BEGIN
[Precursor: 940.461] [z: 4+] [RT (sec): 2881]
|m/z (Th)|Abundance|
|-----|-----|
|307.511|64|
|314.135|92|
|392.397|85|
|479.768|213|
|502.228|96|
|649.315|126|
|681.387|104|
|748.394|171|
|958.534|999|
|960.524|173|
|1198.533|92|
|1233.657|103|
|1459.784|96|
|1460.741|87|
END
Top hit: DVANLSGC[Carbamidomethyl]HIMVMDEADKLLSPEFQPIVEELMK (60%)
Observed mass: 3757.815 Da
Peaks accounted for: {"314.135": "SPE internal", "479.768": "y8^2+", "502.228": "PEFQ internal", "649.315": "y5", "681.387": "PIVEEL internal", "748.394": "y6", "958.534": "y8", "1198.533": "b11", "1233.657": "y10"}

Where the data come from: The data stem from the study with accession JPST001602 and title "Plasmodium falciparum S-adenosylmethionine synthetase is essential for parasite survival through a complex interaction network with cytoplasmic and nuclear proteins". Conditions of this sample: organism: Plasmodium falciparum; strain: NF54; extract: streptavidin pull-down of biotinylated proteins; method: nanoLC-MS/MS Orbitrap Exploris 480 DDA positive mode. Cleaved with trypsin. The data were collected using HCD fragmentation.